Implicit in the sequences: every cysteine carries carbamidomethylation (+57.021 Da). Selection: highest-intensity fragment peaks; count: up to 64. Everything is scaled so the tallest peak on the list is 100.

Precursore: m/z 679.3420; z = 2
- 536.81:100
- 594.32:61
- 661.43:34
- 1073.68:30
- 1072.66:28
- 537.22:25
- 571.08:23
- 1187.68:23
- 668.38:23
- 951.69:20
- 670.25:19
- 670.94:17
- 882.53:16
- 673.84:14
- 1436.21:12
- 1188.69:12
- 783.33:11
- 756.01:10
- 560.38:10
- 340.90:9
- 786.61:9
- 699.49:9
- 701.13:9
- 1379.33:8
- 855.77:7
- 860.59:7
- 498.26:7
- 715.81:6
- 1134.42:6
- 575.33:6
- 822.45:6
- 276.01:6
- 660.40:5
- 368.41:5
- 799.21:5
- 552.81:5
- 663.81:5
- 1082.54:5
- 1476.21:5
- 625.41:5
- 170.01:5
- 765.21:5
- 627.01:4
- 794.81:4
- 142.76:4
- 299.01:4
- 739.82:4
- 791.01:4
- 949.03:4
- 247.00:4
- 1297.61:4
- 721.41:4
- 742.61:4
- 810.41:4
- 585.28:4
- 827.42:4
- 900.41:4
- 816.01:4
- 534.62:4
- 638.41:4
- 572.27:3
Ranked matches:
- AVDPDGLDVSLEK [very strong]
Modifications: none
Formula: C58H96N14O23
Explained intensity: 45%
Bonds covered: 7 of 12
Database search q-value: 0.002
Protein match: DUF4198 (dnm_086620, A0A975GT04)
Position in protein: 73-85
Order not shown by the fragments: A1-V2, P4-D5, G6-L7, S10-L11, E12-K13
Fragment matches:
575.33,y5
860.59,y8
1072.66,y10
536.81,y10 2+
1187.68,y11
594.32,y11 2+
498.26,b5
668.38,b7
783.33,b8
882.53,b9
1082.54,b11
670.25,prec-H2O 2+
1188.69,y11 13C

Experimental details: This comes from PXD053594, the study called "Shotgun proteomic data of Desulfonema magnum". Sample origin: Desulfonema magnum str. Montpellier. Conditions of this sample: material: cells; medium: succinate; extract: whole-cell lysate, in-solution tryptic digest (shotgun). The proteins were cleaved with trypsin. The data come from Bruker Daltonics amaZon series. Expect fragment mass errors of up to 0.5 m/z.